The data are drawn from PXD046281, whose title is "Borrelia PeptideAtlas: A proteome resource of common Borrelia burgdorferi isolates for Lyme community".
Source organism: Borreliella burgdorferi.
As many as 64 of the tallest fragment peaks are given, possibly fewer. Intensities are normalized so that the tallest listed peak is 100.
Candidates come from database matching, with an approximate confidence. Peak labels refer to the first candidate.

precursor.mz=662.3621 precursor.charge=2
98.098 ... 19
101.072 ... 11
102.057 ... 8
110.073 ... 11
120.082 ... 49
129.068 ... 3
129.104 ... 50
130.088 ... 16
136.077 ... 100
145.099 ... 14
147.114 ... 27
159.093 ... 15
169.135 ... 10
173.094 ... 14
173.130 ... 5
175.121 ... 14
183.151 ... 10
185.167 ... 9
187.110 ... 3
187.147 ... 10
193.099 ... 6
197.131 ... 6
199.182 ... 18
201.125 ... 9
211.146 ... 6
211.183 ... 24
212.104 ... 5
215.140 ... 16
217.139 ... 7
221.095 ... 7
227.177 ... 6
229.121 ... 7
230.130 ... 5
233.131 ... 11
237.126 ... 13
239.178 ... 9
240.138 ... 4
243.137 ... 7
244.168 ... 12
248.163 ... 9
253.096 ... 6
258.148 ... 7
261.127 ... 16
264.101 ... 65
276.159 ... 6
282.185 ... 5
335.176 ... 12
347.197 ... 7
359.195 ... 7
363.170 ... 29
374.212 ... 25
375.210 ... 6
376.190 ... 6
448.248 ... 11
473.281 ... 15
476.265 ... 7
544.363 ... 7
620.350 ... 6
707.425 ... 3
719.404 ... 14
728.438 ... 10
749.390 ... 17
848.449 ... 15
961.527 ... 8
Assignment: unassigned
Precursor neutral mass: 1322.710 Da